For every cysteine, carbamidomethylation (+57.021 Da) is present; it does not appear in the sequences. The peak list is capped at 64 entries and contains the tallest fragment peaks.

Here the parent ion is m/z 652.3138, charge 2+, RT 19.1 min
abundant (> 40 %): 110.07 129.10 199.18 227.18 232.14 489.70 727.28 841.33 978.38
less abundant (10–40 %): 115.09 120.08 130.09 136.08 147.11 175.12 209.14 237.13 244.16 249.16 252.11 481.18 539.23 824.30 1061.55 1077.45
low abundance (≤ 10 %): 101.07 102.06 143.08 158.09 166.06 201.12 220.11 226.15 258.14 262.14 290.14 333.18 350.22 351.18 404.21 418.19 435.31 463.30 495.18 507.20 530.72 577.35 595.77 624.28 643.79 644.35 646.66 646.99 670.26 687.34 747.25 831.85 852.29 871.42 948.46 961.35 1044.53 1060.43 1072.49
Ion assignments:
* 175.12 = y1
* 232.14 = y2
* 507.20 = y4
* 670.26 = y5
* 727.28 = y6
* 841.33 = y7
* 978.38 = y8
* 489.70 = y8²⁺
* 1077.45 = y9
* 539.23 = y9²⁺
* 595.77 = y10²⁺
* 227.18 = b2
* 463.30 = b4
* 577.35 = b5
* 1072.49 = b9
* 158.09 = y1-NH3
* 824.30 = y7-NH3
* 961.35 = y8-NH3
* 481.18 = y8-NH3²⁺
* 1060.43 = y9-NH3
* 530.72 = y9-NH3²⁺
* 199.18 = a2
* 435.31 = a4
* 209.14 = int. VH-CO
* 237.13 = int. VH
* 252.11 = int. HN
* 350.22 = int. IVH
* 351.18 = int. VHN
* 110.07 = immonium H
* 136.08 = immonium Y
Best match: LIVHNGYCDGR
Estimated confidence: confident
PTMs: only the fixed ones | Formula: C55H86N18O17S | Monoisotopic mass: 1302.6139 Da | Precursor mass error: -0.7 ppm | Share of listed intensity explained: 70% | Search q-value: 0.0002 | Order not fixed by the main ion series: C8-D9

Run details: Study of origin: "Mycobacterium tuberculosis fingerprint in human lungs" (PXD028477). The study covers Homo sapiens and Mycobacterium tuberculosis H37Rv. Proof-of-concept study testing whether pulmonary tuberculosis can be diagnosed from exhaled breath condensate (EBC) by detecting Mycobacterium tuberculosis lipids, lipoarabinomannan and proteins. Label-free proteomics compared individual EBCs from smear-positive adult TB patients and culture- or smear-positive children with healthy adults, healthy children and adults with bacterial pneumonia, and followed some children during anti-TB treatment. Conditions of this sample: material: exhaled breath condensate; extract: total protein, trypsin digest. Peptides were produced with trypsin as the protease. Which instrument? Q Exactive HF-X.